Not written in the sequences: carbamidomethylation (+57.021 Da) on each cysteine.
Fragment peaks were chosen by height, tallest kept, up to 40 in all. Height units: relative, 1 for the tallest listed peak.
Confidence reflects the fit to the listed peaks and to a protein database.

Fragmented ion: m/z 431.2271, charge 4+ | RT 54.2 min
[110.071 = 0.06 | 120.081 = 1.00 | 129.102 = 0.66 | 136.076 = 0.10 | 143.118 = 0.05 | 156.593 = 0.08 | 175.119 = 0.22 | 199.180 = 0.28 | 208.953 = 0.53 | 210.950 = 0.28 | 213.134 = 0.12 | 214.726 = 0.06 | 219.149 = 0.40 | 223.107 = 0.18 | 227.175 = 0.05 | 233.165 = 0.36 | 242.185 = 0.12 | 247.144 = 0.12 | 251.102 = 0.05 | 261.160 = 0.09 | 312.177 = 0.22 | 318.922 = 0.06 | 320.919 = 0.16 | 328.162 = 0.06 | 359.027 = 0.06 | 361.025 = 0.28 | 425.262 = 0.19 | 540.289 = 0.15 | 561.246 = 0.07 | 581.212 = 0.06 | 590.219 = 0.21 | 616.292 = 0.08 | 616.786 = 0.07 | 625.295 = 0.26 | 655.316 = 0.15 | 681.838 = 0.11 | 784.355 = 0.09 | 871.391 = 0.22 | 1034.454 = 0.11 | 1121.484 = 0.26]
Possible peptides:
1. VFIIKSYSEDDIHR [near certain]
Mods: none | Elemental formula: C78H120N20O24 | Precursor error: +0.5 ppm | Share of listed intensity explained: 69% | Stretches of unproven order: V1-F2
Ion assignments: 120.081 = imm(F); 219.149 = a2; 233.165 = FI-28 internal; 199.180 = II-28 internal; 1121.484 = y9; 625.295 = y10(2+); 175.119 = y1; 871.391 = y7; 312.177 = y2; 425.262 = y3; 223.107 = SY-28 internal; 655.316 = y5; 540.289 = y4; 213.134 = y3(2+); 242.185 = IK internal; 247.144 = b2; 1034.454 = y8; 681.838 = y11(2+); 136.076 = imm(Y); 261.160 = FI internal; 784.355 = y6; 616.292 = y10-18(2+); 156.593 = y2(2+); 561.246 = y9(2+); 616.786 = y10-17(2+); 328.162 = y5(2+); 110.071 = imm(H); 227.175 = II internal; 251.102 = SY internal

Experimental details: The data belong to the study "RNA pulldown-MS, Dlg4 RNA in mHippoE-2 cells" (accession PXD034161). Organism of origin: Mus musculus. Sample details: strain: mHippoE-2; material: hippocampal cell line lysate; extract: RNA pulldown, streptavidin-agarose, biotin elution. The protease used was trypsin. The data come from Q Exactive HF.